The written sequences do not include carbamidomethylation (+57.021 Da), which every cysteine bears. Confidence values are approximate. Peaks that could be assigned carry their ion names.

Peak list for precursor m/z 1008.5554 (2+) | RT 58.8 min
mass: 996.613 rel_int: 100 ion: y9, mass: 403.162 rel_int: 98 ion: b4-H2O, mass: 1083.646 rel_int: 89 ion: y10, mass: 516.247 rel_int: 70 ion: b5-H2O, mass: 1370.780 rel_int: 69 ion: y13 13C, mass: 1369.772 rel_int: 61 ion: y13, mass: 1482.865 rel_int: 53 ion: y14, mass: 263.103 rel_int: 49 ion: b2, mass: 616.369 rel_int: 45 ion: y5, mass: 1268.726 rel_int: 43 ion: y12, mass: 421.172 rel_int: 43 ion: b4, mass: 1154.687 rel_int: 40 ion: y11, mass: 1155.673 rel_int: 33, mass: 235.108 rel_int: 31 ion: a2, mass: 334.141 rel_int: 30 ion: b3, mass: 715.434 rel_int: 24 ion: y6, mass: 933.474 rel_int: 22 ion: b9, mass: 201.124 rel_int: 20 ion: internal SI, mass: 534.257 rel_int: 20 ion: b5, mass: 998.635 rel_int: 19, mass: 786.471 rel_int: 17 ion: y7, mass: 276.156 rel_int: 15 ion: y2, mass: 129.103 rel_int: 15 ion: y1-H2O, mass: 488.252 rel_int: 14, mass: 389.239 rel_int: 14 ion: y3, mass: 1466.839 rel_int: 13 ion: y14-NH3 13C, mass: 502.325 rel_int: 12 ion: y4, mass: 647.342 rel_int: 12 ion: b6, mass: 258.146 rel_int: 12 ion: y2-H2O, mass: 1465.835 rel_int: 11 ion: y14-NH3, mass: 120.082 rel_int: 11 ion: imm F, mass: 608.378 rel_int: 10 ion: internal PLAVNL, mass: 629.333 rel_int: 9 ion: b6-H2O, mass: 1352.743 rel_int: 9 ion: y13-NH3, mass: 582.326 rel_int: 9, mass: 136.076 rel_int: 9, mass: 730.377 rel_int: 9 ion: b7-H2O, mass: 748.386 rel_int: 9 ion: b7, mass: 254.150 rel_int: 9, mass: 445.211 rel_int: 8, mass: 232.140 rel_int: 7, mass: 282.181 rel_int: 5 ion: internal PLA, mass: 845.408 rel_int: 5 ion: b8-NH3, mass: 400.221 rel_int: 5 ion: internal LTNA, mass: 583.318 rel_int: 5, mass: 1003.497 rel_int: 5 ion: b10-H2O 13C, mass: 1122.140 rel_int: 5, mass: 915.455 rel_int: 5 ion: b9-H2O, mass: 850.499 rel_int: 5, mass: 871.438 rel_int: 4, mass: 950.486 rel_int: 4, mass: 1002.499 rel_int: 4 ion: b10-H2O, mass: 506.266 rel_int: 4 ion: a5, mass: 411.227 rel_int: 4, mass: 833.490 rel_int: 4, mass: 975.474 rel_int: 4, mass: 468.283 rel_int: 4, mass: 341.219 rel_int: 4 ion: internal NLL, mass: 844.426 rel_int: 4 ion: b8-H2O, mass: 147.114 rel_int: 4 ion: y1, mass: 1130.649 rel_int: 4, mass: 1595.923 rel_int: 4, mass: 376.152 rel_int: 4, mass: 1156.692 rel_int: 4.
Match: DFASILTNASPLAVNLLEK
Match probability: 99%
Formula: C91H150N22O29
Precursor mass error: +1.2 ppm
Explained intensity: 87%
Bonds covered: 16 of 18
Protein: Mitogen-activated protein kinase 12 (MAPK12, P53778)
Location: 272-290
Species: Homo sapiens
Observed mass: 2015.096 Da
Order taken from the database: D1-F2, P11-L12

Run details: Sample: Homo sapiens. Digestion protease: trypsin. MS/MS fragmentation: HCD.